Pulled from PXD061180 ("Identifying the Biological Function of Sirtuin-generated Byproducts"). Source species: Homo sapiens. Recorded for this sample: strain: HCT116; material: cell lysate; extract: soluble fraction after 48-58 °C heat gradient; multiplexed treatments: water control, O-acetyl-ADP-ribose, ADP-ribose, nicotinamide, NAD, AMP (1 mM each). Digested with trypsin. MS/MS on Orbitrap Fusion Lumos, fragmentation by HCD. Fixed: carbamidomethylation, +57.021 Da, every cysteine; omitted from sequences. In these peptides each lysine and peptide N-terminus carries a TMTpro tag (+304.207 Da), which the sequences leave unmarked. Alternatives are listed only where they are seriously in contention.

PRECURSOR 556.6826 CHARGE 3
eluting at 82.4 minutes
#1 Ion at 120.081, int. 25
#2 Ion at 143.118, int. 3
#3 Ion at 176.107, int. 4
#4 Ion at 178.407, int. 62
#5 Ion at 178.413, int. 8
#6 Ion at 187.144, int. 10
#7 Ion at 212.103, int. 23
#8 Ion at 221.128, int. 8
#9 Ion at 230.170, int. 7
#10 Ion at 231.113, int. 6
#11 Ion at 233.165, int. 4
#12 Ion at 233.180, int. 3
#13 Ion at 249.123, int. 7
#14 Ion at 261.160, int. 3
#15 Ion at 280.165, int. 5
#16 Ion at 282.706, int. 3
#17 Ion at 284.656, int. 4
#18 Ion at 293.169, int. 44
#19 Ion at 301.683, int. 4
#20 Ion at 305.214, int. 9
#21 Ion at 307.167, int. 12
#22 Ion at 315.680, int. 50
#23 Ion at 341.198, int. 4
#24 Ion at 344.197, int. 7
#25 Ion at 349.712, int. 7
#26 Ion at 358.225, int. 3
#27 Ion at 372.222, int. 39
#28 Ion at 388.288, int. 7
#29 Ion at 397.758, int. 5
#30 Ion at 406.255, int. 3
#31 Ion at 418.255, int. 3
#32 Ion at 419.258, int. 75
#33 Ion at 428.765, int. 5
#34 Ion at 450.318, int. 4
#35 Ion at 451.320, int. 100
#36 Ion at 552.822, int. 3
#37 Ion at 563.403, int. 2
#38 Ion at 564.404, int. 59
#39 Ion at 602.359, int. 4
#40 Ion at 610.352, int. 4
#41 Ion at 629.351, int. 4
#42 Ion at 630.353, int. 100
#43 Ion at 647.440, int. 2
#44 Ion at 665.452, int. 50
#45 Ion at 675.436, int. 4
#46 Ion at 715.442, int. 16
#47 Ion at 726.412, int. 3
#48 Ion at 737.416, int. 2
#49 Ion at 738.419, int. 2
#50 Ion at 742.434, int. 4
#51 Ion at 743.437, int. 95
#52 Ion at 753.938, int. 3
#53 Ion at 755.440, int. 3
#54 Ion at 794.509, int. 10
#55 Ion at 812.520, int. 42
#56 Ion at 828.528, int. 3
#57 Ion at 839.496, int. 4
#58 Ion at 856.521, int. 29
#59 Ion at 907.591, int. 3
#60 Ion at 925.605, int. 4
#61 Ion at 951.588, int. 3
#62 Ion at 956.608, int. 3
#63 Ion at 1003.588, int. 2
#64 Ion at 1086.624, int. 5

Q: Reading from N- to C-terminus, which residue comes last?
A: K = lysine.

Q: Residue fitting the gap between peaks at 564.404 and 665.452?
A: Gap of 101.048 observed, consistent with residue mass 101.048 for threonine (T).

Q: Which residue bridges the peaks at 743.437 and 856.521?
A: Gap 113.084: leucine or isoleucine (L/I), residue mass 113.084.

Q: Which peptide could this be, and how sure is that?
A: NPNLLFTLK
Chance of being right: 0.99
Alternative assignments: n/a

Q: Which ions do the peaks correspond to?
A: 451.320 -> y1+ +K; 564.404 -> y2+ +L; 282.706 -> y2++; 665.452 -> y3+ +T; 812.520 -> y4+ +F; 925.605 -> y5+ +L; 419.258 -> b1+ +N; 630.353 -> b3+ +PN; 743.437 -> b4+ +L; 856.521 -> b5+ +L; 1003.588 -> b6+ +F; 647.440 -> y3-H2O+; 794.509 -> y4-H2O+; 397.758 -> y4-H2O++; 907.591 -> y5-H2O+; 726.412 -> b4-NH3+; 839.496 -> b5-NH3+; 1086.624 -> b7-H2O+; 602.359 -> a3+; 715.442 -> a4+; 828.528 -> a5+; 212.103 -> internal-PN; 221.128 -> internal-FT-CO; 231.113 -> internal-FT-H2O; 233.165 -> internal-LF-CO; 249.123 -> internal-FT; 261.160 -> internal-LF; 120.081 -> imm F; 305.214 -> intact tag

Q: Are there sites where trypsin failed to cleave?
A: No missed cleavages.

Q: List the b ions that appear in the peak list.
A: b1, b3, b4, b5 and b6.